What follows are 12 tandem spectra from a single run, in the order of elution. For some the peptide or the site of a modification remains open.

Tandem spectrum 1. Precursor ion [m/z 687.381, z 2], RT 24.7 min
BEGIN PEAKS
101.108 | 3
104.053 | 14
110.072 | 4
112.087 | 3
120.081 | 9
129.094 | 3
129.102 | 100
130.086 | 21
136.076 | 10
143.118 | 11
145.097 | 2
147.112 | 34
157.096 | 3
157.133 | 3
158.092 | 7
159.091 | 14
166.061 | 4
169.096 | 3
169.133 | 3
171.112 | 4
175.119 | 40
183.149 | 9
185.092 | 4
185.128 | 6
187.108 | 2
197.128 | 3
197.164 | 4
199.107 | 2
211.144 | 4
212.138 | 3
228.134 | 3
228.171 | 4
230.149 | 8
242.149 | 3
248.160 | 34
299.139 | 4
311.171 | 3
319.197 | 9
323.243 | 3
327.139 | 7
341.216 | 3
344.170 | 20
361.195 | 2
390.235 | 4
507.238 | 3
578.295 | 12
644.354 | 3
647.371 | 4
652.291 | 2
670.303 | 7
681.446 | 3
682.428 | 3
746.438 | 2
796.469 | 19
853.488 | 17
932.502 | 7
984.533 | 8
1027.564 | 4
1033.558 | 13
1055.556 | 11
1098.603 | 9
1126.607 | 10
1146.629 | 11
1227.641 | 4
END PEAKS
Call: RILIANN(deam)GMAATK [0.90]; or RILIAN(deam)NGMAATK [0.05]
Localization is not certain.
Share of listed intensity explained: 55% | Neutral mass: 1372.747 Da
Marked peaks (best match): K immonium = 101.108, M immonium = 104.053, R-NH3 immonium = 112.087, y1-H2O = 129.102, y1-NH3 = 130.086, y1 = 147.112, y2-H2O = 230.149, y2 = 248.160, y3 = 319.197, y4 = 390.235, y6 = 578.295, b6 = 681.446, b7 = 796.469, b8 = 853.488, b9 = 984.533, a10 = 1027.564, b10 = 1055.556, a11 = 1098.603, b11 = 1126.607, b12 = 1227.641

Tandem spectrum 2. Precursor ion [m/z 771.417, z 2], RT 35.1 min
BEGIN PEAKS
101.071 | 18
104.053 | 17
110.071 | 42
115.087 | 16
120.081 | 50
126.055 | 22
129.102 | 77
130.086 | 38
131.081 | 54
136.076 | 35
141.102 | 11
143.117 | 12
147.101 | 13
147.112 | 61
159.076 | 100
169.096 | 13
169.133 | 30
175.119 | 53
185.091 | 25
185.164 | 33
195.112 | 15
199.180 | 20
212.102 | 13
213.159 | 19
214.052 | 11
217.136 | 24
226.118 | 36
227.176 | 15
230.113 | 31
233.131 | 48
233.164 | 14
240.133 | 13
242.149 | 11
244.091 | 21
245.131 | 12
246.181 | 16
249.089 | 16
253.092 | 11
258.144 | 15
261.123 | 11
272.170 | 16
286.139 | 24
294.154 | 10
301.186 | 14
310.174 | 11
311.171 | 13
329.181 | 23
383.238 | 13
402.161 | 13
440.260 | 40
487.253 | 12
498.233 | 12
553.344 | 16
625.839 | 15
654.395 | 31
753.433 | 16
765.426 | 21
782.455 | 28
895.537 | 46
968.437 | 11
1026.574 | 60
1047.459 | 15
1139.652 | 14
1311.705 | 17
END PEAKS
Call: SAAN(deam)GIMLQTIGHVK as its M+1 isotope [0.90]
Share of listed intensity explained: 55% | Neutral mass: 1540.819 Da (M+1 peak)
Marked peaks: Q immonium = 101.071, M immonium = 104.053, H immonium = 110.071, y1-H2O = 129.102, y1-NH3 = 130.086, a2 = 131.081, y1 = 147.112, b2 = 159.076, b3-H2O = 212.102, int(IM-CO) = 217.136, b3 = 230.113, int(LQ) = 242.149, int(AN(deam)G) = 244.091, int(IM) = 245.131, y2 = 246.181, int(N(deam)GI) = 286.139, int(GHV) = 294.154, y3 = 383.238, b5 = 402.161, y4 = 440.260, y5 = 553.344, y6 = 654.395, y7-NH3 = 765.426, y7 = 782.455, y8 = 895.537, y9 = 1026.574, y10 = 1139.652, y12 = 1311.705

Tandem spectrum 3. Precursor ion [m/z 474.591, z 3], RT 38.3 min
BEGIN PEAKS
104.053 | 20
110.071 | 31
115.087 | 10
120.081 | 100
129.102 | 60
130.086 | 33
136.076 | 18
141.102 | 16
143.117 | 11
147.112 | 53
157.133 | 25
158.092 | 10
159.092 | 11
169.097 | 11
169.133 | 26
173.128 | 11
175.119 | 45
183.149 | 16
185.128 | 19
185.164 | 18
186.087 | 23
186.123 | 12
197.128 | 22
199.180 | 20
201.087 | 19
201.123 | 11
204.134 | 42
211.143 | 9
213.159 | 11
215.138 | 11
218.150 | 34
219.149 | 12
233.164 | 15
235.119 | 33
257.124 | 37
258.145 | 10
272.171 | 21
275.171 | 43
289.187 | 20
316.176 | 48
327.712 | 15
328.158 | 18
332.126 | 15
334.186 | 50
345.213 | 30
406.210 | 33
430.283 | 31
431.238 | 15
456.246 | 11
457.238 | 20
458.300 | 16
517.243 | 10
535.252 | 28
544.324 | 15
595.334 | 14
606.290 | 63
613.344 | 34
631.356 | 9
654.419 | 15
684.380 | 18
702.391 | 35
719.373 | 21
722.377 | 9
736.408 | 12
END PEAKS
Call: HPVPLSALAEMAGK as its M+1 isotope [0.99]
Share of listed intensity explained: 55% | Protein: Uncharacterized protein (PCOR1329_LOCUS69210, A0ABN9WSX1) | Neutral mass: 1420.751 Da (M+1 peak)
Marked peaks: M immonium = 104.053, H immonium = 110.071, y1-H2O = 129.102, y1-NH3 = 130.086, y1 = 147.112, int(AL-CO) = 157.133, int(PV-CO) = 169.133, int(LS-CO) = 173.128, int(PL-CO) = 183.149, int(AL) = 185.128, y2-H2O = 186.123, int(PV) = 197.128, int(AE) = 201.087, int(LS) = 201.123, y2 = 204.134, int(PL) = 211.143, b2 = 235.119, y3-NH3 = 258.145, y3 = 275.171, int(AEM) = 332.126, b3 = 334.186, y4 = 406.210, b4 = 431.238, y5-H2O = 517.243, y5 = 535.252, b5 = 544.324, y6 = 606.290, b6-H2O = 613.344, b6 = 631.356, b7-H2O = 684.380, b7 = 702.391, y7 = 719.373

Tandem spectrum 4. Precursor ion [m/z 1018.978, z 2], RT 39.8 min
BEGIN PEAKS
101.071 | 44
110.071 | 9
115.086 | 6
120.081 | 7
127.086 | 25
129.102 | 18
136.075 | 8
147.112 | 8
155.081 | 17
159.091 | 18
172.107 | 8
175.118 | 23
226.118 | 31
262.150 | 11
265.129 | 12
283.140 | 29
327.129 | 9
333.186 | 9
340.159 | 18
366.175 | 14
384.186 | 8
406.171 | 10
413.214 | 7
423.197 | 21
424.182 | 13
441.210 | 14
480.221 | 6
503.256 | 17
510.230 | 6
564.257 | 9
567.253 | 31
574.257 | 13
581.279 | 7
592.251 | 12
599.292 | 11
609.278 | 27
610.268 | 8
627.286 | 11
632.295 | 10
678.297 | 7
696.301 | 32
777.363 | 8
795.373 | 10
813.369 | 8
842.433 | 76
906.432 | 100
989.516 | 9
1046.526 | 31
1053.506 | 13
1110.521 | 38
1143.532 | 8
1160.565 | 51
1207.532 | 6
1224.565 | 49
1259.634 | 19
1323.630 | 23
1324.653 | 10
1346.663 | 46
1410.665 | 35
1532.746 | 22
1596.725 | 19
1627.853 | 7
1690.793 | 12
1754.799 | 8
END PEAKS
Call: GPQGTWSVNGFPIESM(ox)ASR [0.75]
Neutral mass: 2035.941 Da
Marked peaks: Q immonium = 101.071, F immonium = 120.081, a2 = 127.086, b2 = 155.081, W immonium = 159.091, y1 = 175.118, int(PQ) = 226.118, y2 = 262.150, b3-H2O = 265.129, b3 = 283.140, y3 = 333.186, b4 = 340.159, int(PQGT) = 384.186, a5 = 413.214, b5-H2O = 423.197, b5-NH3 = 424.182, b5 = 441.210, y4 = 480.221, y5-CH4SO = 503.256, y5 = 567.253, a6 = 599.292, b6-H2O = 609.278, b6-NH3 = 610.268, b6 = 627.286, y6-CH4SO = 632.295, y6 = 696.301, b8-H2O = 795.373, y8-CH4SO = 842.433, y8 = 906.432, y10-CH4SO = 1046.526, y9 = 1053.506, y10 = 1110.521, y11-CH4SO = 1160.565, y11-NH3 = 1207.532, y11 = 1224.565, y12-CH4SO = 1259.634, y12 = 1323.630, y13-CH4SO = 1346.663, y13 = 1410.665, y14-CH4SO = 1532.746, y14 = 1596.725, y16 = 1754.799

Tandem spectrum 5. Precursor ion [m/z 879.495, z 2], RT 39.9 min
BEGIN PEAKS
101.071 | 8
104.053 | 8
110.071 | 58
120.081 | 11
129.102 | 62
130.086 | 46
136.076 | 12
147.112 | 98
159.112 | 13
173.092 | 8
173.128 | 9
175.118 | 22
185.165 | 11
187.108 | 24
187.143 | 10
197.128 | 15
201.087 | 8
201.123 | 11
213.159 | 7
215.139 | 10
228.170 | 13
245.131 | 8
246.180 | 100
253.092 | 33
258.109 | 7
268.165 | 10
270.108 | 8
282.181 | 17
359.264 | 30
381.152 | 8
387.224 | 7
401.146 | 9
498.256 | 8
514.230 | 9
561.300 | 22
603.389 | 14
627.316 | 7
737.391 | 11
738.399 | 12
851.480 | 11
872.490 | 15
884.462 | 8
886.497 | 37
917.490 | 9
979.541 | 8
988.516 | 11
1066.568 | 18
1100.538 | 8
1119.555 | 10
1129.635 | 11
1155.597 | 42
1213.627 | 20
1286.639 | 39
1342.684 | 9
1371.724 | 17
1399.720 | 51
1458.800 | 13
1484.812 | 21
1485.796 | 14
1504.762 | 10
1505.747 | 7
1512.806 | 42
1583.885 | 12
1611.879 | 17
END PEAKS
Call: unassigned
Neutral mass: 1756.975 Da

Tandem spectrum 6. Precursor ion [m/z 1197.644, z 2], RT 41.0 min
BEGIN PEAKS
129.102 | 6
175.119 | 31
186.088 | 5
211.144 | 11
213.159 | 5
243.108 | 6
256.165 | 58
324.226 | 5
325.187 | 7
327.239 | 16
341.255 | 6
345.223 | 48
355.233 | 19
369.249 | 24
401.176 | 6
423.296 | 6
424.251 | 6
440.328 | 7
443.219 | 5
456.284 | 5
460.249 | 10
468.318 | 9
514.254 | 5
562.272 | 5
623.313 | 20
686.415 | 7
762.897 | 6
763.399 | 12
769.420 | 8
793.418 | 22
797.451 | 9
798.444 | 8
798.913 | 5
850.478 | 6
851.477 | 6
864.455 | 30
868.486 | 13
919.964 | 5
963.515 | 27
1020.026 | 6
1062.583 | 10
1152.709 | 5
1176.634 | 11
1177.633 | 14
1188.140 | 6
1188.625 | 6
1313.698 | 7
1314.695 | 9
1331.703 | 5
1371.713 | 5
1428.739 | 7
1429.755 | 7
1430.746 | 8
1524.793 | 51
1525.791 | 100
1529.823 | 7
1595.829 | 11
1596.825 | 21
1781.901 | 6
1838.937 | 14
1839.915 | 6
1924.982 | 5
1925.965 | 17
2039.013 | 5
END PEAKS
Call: VGVVLSGGQAPGGHN(deam)VVAGIYDAVR as its M+1 isotope [0.90]
Share of listed intensity explained: 77% | Protein: Diphosphate--fructose-6-phosphate 1-phosphotransferase (PCOR1329_LOCUS67970, A0ABN9WJH3) | Neutral mass: 2393.273 Da (M+1 peak)
Marked peaks: a2 = 129.102, y1 = 175.119, int(GQ) = 186.088, int(VL) = 213.159, int(GGQ) = 243.108, b3 = 256.165, a4 = 327.239, y3 = 345.223, b4 = 355.233, int(GVVL) = 369.249, a5 = 440.328, y4-NH3 = 443.219, y4 = 460.249, b5 = 468.318, y5 = 623.313, y15^2+ = 763.399, y7 = 793.418, b9 = 797.451, y16^2+ = 798.913, b10-H2O = 850.478, b10-NH3 = 851.477, y8 = 864.455, b10 = 868.486, y19^2+ = 919.964, y9 = 963.515, y21^2+ = 1020.026, y10 = 1062.583, y11 = 1177.633, precursor-H2O^2+ = 1188.140, precursor-NH3^2+ = 1188.625, y12 = 1314.695, y13 = 1371.713, y14 = 1428.739, y14 13C = 1429.755, b16 = 1430.746, y15 = 1525.791, b17 = 1529.823, y16 = 1596.825, y18 = 1781.901, y19 = 1838.937, y20 = 1925.965, y21 = 2039.013

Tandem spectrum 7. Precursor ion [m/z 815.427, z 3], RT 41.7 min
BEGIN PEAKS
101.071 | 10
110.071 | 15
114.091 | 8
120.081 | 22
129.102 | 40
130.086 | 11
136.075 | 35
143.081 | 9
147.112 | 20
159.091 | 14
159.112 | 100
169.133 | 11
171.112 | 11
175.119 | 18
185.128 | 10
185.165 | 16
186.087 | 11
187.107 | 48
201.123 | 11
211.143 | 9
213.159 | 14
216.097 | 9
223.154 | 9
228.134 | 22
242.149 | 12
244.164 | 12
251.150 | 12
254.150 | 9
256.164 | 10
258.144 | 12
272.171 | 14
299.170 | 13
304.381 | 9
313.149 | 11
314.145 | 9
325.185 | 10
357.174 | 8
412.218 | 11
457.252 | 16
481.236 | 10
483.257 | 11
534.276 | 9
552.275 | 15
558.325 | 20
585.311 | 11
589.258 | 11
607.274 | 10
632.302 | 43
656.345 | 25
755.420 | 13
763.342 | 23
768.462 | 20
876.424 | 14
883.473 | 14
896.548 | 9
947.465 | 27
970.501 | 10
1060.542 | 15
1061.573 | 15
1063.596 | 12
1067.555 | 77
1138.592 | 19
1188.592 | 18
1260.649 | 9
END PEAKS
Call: SVADYAVSQIATVAPSGAVAQGGAPR as its M+1 isotope [0.99]
Share of listed intensity explained: 55% | Neutral mass: 2443.259 Da (M+1 peak)
Marked peaks: Q immonium = 101.071, Y immonium = 136.075, a2 = 159.112, int(VA) = 171.112, y1 = 175.119, int(IA) = 185.128, int(QG) = 186.087, b2 = 187.107, int(TV) = 201.123, int(SQ) = 216.097, int(GAV) = 228.134, int(QI) = 242.149, b3 = 258.144, y2 = 272.171, int(VAQ) = 299.170, int(APSG) = 313.149, int(AQGG) = 314.145, int(PSGAV) = 412.218, y5 = 457.252, int(PSGAVA) = 483.257, y12^2+ = 534.276, y6 = 585.311, b6-H2O = 589.258, b6 = 607.274, y7 = 656.345, y8 = 755.420, y10 = 883.473, y11 = 970.501, y12 = 1067.555, y13 = 1138.592, b12-H2O = 1188.592

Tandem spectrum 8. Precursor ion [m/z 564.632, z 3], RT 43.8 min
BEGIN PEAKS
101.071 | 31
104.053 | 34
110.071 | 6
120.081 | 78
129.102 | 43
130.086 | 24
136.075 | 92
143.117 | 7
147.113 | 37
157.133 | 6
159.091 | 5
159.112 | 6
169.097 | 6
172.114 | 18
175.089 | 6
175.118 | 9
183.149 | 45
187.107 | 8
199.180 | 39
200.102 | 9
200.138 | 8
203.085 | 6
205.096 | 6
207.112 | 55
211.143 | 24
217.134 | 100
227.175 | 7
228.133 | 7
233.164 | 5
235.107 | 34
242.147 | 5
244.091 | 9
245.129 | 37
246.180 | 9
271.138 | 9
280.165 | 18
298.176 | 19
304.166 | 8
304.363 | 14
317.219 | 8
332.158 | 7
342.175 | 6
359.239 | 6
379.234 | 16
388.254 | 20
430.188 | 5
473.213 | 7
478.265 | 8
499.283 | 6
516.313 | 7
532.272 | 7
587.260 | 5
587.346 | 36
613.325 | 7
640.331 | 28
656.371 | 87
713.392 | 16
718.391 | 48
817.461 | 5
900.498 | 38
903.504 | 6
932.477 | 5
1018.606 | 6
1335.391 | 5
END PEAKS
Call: YAPISVQDVMAQAAVK as its M+1 isotope [0.98]
Share of listed intensity explained: 48% | Protein: ATP-grasp domain-containing protein (PCOR1329_LOCUS4441, A0ABN9PN23) | Neutral mass: 1690.874 Da (M+1 peak)
Marked peaks: Q immonium = 101.071, M immonium = 104.053, y1-H2O = 129.102, y1-NH3 = 130.086, Y immonium = 136.075, y1 = 147.113, y3^2+ = 159.112, a2 = 207.112, b2 = 235.107, int(AAV) = 242.147, y2 = 246.180, int(AQA) = 271.138, int(PIS-H2O) = 280.165, int(PIS) = 298.176, a3 = 304.166, y3 = 317.219, b3 = 332.158, int(AQAA) = 342.175, y4 = 388.254, y5-NH3 = 499.283, y5 = 516.313, b5 = 532.272, y6 = 587.346, b6-H2O = 613.325, int(PISVQD) = 640.331, y7 = 718.391, y8 = 817.461, y9 = 932.477

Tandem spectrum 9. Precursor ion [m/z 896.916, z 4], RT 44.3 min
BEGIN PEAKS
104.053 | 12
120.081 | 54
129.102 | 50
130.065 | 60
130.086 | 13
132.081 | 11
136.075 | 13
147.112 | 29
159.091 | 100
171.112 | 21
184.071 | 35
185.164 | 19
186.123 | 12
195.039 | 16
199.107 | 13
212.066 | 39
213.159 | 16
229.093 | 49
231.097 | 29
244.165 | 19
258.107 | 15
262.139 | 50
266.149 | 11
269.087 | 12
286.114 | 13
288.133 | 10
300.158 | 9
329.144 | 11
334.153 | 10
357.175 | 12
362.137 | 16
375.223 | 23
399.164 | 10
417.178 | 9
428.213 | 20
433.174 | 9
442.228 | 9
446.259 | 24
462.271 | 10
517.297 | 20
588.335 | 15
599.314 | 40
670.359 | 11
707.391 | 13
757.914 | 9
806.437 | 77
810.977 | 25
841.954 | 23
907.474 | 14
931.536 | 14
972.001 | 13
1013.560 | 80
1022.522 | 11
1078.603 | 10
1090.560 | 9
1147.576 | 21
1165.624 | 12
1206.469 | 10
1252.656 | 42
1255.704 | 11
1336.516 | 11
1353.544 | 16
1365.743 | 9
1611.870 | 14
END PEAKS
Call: NNGGGFYNHNMFWTEMAPTGTGGKPSGALAAAIDK as its M+2 isotope [0.95]
Share of listed intensity explained: 69% | Protein: Superoxide dismutase [Fe] (PCOR1329_LOCUS74928, A0ABN9XBY3) | Neutral mass: 3583.635 Da (M+2 peak)
Marked peaks: M immonium = 104.053, F immonium = 120.081, y1-H2O = 129.102, y1-NH3 = 130.086, Y immonium = 136.075, y1 = 147.112, W immonium = 159.091, int(PT-CO) = 171.112, int(GK) = 186.123, int(PT) = 199.107, b2-NH3 = 212.066, b2 = 229.093, int(TE) = 231.097, y2 = 262.139, b3-NH3 = 269.087, b3 = 286.114, int(WT) = 288.133, int(FW) = 334.153, int(PTGT) = 357.175, int(TEM) = 362.137, y3 = 375.223, int(WTE-H2O) = 399.164, int(WTE) = 417.178, int(TEMA) = 433.174, y4 = 446.259, y5 = 517.297, y6 = 588.335, y15-NH3^2+ = 670.359, y16^2+ = 707.391, y17^2+ = 757.914, y18^2+ = 806.437, y19^2+ = 841.954, y20^2+ = 907.474, y21^2+ = 972.001, y11 = 1013.560, y22^2+ = 1022.522, b11 = 1206.469, y14 = 1255.704, b12-NH3 = 1336.516, b12 = 1353.544, y18 = 1611.870

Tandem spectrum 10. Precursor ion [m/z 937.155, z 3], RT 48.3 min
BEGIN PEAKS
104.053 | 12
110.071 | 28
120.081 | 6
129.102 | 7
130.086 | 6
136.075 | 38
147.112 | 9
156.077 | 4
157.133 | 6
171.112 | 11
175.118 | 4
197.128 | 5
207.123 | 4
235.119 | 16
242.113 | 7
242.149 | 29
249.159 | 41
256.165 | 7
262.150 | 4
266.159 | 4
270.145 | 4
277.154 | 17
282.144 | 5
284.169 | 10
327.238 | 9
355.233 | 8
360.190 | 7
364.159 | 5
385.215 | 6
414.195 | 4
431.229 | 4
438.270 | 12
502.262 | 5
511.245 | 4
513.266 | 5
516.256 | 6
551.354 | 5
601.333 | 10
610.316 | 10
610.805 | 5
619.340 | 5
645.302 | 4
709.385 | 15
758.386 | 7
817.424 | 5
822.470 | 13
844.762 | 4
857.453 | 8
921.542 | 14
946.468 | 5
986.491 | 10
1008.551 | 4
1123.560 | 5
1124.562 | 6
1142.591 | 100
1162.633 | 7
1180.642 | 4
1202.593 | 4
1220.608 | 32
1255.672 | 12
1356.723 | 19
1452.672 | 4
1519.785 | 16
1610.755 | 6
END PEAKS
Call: YLPPSTQVVLVSATMPHEVLEMTHK as its M+2 isotope [0.98]
Share of listed intensity explained: 44% | Neutral mass: 2808.443 Da (M+2 peak)
Marked peaks: M immonium = 104.053, H immonium = 110.071, y1-H2O = 129.102, y1-NH3 = 130.086, Y immonium = 136.075, y1 = 147.112, a2 = 249.159, y2-H2O = 266.159, b2 = 277.154, int(PPS) = 282.144, y2 = 284.169, int(PHE) = 364.159, y3 = 385.215, int(PSTQ) = 414.195, int(PSTQV) = 513.266, y4 = 516.256, int(PPSTQV) = 610.316, y10^2+ = 610.805, y5 = 645.302, y6 = 758.386, y7 = 857.453, y8 = 986.491, y9 = 1123.560, y9 13C = 1124.562, b11-NH3 = 1180.642, y10-H2O = 1202.593, y10 = 1220.608, y12 = 1452.672, y14 = 1610.755

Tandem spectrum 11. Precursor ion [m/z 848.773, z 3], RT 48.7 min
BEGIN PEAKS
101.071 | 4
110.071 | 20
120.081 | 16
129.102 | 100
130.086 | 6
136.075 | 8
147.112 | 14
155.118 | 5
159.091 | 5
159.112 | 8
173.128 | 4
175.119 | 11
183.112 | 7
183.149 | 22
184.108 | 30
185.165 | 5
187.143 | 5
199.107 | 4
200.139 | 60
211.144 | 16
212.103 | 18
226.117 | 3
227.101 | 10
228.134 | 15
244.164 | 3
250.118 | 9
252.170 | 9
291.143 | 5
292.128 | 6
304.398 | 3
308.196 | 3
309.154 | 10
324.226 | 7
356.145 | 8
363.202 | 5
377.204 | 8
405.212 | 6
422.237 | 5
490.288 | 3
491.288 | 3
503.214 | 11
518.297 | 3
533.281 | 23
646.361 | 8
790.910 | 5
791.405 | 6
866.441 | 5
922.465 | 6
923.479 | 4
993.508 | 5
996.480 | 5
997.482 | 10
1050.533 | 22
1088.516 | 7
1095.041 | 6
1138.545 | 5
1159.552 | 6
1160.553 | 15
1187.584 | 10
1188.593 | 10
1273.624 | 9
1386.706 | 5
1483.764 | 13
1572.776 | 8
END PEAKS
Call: NIKPEEFISGGALHGAFEIPNFR as its M+1 isotope [0.90]
Share of listed intensity explained: 36% | Protein: Uncharacterized protein (PCOR1329_LOCUS11967, A0ABN9QKM5) | Neutral mass: 2543.297 Da (M+1 peak)
Marked peaks: H immonium = 110.071, F immonium = 120.081, y1 = 175.119, a2 = 200.139, b2 = 228.134, int(PEE) = 356.145, int(FISG) = 405.212, int(PEEF) = 503.214, y4 = 533.281, y5 = 646.361, y7 = 922.465, y8 = 993.508, b19-NH3^2+ = 997.482, y9 = 1050.533, y10 = 1187.584, y10 13C = 1188.593, y15 = 1572.776

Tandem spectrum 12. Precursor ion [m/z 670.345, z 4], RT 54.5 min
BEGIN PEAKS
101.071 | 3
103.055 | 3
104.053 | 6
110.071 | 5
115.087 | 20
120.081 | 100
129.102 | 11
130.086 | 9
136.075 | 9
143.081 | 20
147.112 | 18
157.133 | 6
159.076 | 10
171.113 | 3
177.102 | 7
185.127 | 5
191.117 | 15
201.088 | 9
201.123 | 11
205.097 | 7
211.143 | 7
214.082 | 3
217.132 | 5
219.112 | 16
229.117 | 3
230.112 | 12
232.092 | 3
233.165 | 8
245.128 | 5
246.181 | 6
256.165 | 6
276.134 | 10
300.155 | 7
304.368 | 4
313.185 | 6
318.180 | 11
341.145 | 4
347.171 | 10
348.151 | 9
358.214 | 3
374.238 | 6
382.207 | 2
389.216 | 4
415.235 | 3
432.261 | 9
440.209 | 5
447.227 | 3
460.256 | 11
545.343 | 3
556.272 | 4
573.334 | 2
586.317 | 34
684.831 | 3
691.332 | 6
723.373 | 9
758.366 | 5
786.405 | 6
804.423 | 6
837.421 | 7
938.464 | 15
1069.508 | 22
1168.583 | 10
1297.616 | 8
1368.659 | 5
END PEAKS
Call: ASLGFISGSLTGAFAEVMTNHPDQVK as its M+1 isotope [0.75]; or AALGFISGSLTGAFAEVM(ox)TNHPDQVK as its M+1 isotope [0.10]
Another sequence also explains some of the peaks.
Neutral mass: 2677.351 Da (M+1 peak)
Marked peaks (best match): Q immonium = 101.071, M immonium = 104.053, H immonium = 110.071, F immonium = 120.081, y1-H2O = 129.102, y1-NH3 = 130.086, y1 = 147.112, b2 = 159.076, int(LG) = 171.113, int(GF-CO) = 177.102, int(AF-CO) = 191.117, int(AE) = 201.088, int(SL) = 201.123, int(GF) = 205.097, int(SGS-H2O) = 214.082, int(AF) = 219.112, int(EV) = 229.117, int(TGA) = 230.112, int(SGS) = 232.092, y2 = 246.181, int(GAF) = 276.134, int(AEV) = 300.155, int(LGF) = 318.180, int(PDQ) = 341.145, int(GAFA) = 347.171, y3 = 374.238, y5 = 586.317, y12^2+ = 684.831, y6 = 723.373, y13^2+ = 758.366, y7 = 837.421, y8 = 938.464, y9 = 1069.508, y10 = 1168.583, y11 = 1297.616, y12 = 1368.659

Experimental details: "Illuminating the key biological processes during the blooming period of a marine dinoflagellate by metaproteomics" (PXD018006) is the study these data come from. organism=Prorocentrum donghaiense. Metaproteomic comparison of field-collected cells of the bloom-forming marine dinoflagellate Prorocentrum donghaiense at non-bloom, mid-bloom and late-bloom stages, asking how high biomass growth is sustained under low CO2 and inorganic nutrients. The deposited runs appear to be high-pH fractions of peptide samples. The sample: material: cells (field phytoplankton); setting: coastal sea, dinoflagellate bloom area; extract: tryptic peptides, high-pH reversed-phase fraction. Proteins were proteolysed with trypsin. The mass spectrometer used was Q Exactive HF, with HCD as the fragmentation method.